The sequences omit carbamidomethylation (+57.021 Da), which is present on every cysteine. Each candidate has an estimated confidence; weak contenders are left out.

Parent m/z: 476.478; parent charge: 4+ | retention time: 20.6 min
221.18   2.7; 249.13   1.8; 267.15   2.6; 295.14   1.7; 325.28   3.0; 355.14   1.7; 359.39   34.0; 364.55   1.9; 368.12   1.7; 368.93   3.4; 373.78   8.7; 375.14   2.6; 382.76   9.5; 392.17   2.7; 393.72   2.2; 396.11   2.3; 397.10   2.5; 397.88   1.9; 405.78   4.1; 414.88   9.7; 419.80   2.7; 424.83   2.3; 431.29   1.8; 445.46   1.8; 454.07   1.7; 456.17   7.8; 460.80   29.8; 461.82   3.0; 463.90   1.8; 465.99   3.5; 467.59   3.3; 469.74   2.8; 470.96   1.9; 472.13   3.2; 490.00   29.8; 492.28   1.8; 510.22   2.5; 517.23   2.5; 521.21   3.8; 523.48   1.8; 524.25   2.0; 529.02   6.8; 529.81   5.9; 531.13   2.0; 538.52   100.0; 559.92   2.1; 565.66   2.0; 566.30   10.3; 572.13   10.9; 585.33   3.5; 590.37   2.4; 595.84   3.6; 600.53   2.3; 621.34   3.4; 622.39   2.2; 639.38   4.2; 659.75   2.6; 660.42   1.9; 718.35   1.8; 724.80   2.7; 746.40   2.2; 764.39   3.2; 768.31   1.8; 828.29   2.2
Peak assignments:
y7²⁺ 490.00
y8²⁺ 538.52
y8³⁺ 359.39
y9²⁺ 595.84
y13³⁺ 572.13
b3 456.17
b6 828.29
b6²⁺ 414.88
y13-H2O³⁺ or y13-NH3³⁺ 566.30
Call: [Acetyl]-M[Oxidation]EHEKDPGWQYLRR
Probability: 98%
Modifications: acetylation on the N-terminus and oxidation on M1
Molecular formula: C83H123N25O25S
Intensity explained: 53%
Bonds covered: 5 of 13
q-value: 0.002
From protein: Myosin-4 (unc-54, P02566)
Organism: Caenorhabditis elegans
Residues whose order the peaks leave open: E2-H3, E4-K5, G8-R14

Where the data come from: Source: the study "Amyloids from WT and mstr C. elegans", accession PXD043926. The sample originates from Caenorhabditis elegans. Young adult worms homogenized in NP-40 lysis buffer, Benzonase-treated; insoluble pellet washed, amyloids recovered in water washes and salted out with 200 mM NaCl; trypsin and chymotrypsin digestion; Orbitrap Fusion Lumos LC-MS/MS. Recorded for this sample: strain: N2; genotype: wild type; material: whole worms; time: young adult; extract: amyloid enrichment (water-recovered, NaCl-precipitated insoluble fraction). Peptides were produced with trypsin as the protease. These are HCD spectra acquired on Orbitrap Fusion Lumos. Fragment m/z values are accurate only to about 0.5.